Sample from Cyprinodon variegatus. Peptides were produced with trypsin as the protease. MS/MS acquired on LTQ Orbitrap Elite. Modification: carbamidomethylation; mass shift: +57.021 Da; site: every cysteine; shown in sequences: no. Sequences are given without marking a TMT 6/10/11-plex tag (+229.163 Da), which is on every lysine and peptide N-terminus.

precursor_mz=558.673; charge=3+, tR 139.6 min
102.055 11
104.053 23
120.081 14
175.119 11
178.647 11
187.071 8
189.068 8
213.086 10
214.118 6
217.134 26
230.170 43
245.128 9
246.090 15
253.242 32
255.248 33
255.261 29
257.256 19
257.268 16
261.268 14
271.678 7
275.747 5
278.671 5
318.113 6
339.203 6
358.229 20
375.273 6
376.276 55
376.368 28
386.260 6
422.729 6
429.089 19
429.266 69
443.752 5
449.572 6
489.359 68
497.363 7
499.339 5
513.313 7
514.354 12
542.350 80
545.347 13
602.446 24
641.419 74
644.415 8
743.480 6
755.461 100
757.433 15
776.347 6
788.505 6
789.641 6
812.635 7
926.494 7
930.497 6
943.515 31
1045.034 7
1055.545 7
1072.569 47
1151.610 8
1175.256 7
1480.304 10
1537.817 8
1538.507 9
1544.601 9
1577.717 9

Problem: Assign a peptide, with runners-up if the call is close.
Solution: QALVNMGEILK
Confidence: high, 99%
Could also be: none found

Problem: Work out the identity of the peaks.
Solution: {"755.461": "b5", "542.350": "b3", "641.419": "b4", "429.266": "b2", "489.359": "y2", "376.276": "y1", "1072.569": "b8", "230.170": "tag ion", "943.515": "b7", "602.446": "y3", "104.053": "Imm-M", "358.229": "b1", "246.090": "int. NM", "514.354": "a3", "102.055": "Imm-E", "189.068": "int. MG", "187.071": "int. GE", "1055.545": "b8-NH3", "926.494": "b7-NH3", "788.505": "y5", "318.113": "int. MGE", "214.118": "int. VN"}

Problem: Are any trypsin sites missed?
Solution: Count: 0.